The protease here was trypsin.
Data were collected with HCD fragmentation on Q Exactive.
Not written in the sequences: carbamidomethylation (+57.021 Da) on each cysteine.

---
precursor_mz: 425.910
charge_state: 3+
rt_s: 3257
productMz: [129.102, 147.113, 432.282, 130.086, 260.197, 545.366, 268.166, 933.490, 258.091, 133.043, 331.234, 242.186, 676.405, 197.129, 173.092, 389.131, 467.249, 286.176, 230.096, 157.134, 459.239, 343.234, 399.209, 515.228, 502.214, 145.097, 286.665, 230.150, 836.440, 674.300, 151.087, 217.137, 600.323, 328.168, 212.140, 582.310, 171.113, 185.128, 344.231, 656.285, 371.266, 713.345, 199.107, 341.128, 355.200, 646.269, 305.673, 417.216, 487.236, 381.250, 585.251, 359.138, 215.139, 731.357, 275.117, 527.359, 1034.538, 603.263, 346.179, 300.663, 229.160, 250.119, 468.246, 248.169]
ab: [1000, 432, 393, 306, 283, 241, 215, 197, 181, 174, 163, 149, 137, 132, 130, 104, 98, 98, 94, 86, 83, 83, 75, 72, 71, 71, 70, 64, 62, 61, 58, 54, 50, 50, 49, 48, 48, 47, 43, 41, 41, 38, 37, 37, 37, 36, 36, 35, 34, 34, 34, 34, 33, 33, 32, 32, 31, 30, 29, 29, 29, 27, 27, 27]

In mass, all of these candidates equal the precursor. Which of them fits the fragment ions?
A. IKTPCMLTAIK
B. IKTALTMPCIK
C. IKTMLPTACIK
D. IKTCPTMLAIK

Best fit: A

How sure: almost certain
Identified fragments: y1-H2O (129.10); y1 (147.11); y4 (432.28); y1-NH3 (130.09); y2 (260.20); y5 (545.37); internal-LTA-H2O (268.17); y8 (933.49); internal-PC (258.09); imm. C(cam) (133.04); y3 (331.23); b2 (242.19); y6 (676.41); internal-LT-H2O (197.13); internal-TA (173.09); internal-PCM (389.13); y8++ (467.25); internal-LTA (286.18); internal-PC-CO (230.10); internal-AI-CO (157.13); b3 (343.23); internal-PCML (502.21); internal-TA-CO (145.10); internal-KT (230.15); y7 (836.44); internal-PCMLTA (674.30); b5 (600.32); internal-MLT-H2O (328.17); internal-KT-H2O (212.14); b5-H2O (582.31); internal-TP-CO (171.11); internal-AI (185.13); b6-H2O (713.35); internal-TP (199.11); internal-TPC-H2O (341.13); internal-MLTA (417.22); internal-KTPC (487.24); internal-TPC (359.14); internal-LT (215.14); b6 (731.36); y5-H2O (527.36); y9 (1034.54); internal-PCMLT (603.26); internal-MLT (346.18); b5++ (300.66)